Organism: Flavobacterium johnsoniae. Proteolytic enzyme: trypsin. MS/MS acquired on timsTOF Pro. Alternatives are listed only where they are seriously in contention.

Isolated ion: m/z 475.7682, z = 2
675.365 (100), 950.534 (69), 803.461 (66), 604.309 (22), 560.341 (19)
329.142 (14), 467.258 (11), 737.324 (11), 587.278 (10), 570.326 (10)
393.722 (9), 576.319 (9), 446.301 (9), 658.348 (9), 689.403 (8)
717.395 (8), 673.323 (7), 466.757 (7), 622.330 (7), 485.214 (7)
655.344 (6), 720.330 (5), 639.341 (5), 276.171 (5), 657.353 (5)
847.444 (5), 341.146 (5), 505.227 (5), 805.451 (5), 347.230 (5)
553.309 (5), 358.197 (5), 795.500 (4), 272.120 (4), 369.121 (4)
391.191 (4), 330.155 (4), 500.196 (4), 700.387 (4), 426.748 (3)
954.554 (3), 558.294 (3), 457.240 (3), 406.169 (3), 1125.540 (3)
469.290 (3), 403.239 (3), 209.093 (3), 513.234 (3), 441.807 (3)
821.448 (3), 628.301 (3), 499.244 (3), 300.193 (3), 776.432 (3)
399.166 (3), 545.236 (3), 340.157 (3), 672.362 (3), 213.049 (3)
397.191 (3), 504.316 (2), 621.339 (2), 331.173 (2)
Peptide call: FKDNVLSK - 99%
Modifications: none; Error: -1.5 ppm; Backbone bonds with an ion: 6 of 7; Residues the ladder does not order: S7-K8
Explained peaks: 276.171 = b2, 300.193 = internal-VLS, 347.230 = y3, 393.722 = y7-NH3^2, 446.301 = y4, 457.240 = internal-KDNV, 467.258 = precursor-NH3^2, 560.341 = y5, 576.319 = a5, 587.278 = b5-NH3, 604.309 = b5, 657.353 = y6-H2O, 658.348 = y6-NH3, 675.365 = y6, 689.403 = a6, 717.395 = b6, 803.461 = y7, 950.534 = precursor